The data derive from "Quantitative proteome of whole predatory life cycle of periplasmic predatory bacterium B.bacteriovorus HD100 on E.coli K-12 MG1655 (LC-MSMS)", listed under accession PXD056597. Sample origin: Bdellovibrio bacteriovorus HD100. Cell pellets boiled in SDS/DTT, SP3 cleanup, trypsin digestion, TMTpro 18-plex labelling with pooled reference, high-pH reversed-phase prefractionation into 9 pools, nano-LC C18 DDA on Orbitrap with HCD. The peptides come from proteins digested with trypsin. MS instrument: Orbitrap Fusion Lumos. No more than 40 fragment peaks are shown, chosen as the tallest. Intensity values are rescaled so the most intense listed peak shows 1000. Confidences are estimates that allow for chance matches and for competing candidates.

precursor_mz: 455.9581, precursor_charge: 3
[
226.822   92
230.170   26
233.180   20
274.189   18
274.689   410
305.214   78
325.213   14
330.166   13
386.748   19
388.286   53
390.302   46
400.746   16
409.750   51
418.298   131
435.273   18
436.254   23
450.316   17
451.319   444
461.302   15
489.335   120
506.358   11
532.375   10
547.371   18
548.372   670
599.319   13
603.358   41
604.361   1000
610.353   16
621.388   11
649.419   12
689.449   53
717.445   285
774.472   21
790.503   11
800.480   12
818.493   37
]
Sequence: (+304.21)-LADLTPK(+304.21), 0.95
Chemical formula: C50[13C]14H110N10[15N]4O17
Theoretical neutral mass: 1364.8524 Da
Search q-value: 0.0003
Observed mass: 1364.852 Da
Order not shown by the fragments: none
Assigned peaks: y2^2 (274.689), intact tag (305.214), y3^2 (325.213), internal-DLT (330.166), a1 (390.302), b1 (418.298), y1 (451.319), b2 (489.335), y2 (548.372), b3 (604.361), y3 (649.419), a4 (689.449), b4 (717.445), a5 (790.503), b5-H2O (800.480), b5 (818.493)